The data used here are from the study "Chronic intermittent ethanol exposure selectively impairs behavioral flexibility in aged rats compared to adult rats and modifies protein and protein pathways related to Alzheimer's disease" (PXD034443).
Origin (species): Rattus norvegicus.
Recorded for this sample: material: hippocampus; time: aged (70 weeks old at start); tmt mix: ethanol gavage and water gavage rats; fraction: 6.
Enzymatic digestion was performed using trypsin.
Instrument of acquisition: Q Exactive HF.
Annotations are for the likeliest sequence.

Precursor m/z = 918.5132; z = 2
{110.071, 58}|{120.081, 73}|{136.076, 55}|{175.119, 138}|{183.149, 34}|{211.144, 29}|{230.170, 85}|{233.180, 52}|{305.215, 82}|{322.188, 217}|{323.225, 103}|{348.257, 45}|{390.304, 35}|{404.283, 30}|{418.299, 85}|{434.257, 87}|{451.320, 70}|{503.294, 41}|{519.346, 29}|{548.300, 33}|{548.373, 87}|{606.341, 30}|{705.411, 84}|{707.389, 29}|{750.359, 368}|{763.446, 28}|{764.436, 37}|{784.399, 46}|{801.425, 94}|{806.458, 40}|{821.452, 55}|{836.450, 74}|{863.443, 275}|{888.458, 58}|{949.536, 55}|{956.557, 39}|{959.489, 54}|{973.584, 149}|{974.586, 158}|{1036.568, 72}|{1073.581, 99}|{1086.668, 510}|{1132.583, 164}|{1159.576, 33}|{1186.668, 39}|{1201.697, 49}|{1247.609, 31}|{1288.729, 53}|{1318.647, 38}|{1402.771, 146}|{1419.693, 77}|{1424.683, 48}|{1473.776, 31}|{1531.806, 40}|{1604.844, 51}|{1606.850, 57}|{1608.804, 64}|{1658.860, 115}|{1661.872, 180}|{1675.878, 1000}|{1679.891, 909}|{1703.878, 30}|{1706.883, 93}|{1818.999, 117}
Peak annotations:
175.119  y1 +R
503.294  y4 +SLQ
763.446  y6 +LF
973.584  y8 +PI
1086.668  y9 +I
1201.697  y10 +D
1288.729  y11 +S
1402.771  y12 +N
434.257  b1 +[TMTpro]-E
548.300  b2 +N
750.359  b4 +SD
863.443  b5 +I
1073.581  b7 +PI
1186.668  b8 +L
956.557  y8-NH3
120.081  imm F
305.215  intact tag
974.586  y8+i
Peptide candidates:
1) [TMTpro]-ENSDIPILFSLQR [99%]
Elemental formula: C76[13C]7H135N19[15N]2O25 | Calculated mass: 1835.0114 Da | Mass error: +0.3 ppm | Matched intensity: 33% | Species: Rattus norvegicus | Observed mass: 1835.012 Da | Residues the ladder does not order: P6-I7, S10-Q12